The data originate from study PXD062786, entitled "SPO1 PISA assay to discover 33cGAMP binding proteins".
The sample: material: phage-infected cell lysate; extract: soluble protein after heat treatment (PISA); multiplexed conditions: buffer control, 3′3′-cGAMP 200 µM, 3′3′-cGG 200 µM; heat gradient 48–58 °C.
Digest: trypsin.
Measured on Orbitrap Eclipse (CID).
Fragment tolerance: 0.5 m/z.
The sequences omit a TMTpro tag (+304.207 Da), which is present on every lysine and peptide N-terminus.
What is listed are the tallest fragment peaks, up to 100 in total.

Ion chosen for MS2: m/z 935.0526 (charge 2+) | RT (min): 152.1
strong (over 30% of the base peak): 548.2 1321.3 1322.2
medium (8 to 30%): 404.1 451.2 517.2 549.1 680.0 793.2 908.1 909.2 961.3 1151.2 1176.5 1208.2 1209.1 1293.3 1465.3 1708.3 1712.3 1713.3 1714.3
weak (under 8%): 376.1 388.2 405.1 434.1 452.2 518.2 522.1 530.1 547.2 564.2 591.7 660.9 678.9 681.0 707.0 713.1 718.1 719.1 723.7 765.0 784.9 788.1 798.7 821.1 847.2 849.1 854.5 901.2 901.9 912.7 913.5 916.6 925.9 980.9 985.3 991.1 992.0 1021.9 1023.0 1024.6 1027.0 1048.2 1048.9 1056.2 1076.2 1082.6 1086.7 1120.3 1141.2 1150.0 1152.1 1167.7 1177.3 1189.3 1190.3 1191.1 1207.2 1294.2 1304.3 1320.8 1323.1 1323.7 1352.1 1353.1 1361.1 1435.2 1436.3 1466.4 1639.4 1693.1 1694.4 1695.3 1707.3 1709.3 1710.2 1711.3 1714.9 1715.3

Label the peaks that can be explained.
y1 +K 451.2, y2 +P 548.2, y4 +GI 718.1, y6 +NE 961.3, y7 +D 1076.2, y8 +L 1189.3, y10 +LY 1465.3, b1 +V 404.1, b2 +L 517.2, b3 +Y 680.0, b4 +L 793.2, b5 +D 908.1, b7 +NE 1151.2, b8 +G 1208.2, b9 +I 1321.3, y1-NH3 434.1, b9-NH3 1304.3, a1 376.1, p-H2O^2 925.9, b1 M+1 405.1, y1 M+1 452.2, b2 M+1 518.2, y2 M+1 549.1, b3 M+1 681.0, y4 M+1 719.1, b5 M+1 909.2, b7 M+1 1152.1, b8 M+1 1209.1, b9 M+1 1322.2, y10 M+1 1466.4

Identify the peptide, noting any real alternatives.
VLYLDNEGIPK
Reliability: 99%
Competing matches: none

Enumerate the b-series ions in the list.
b1, b2, b3, b4, b5, b7, b8 and b9.

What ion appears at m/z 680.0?
What appears at m/z 680.0 is b3, namely the first 3 residues (VLY), charge 1+.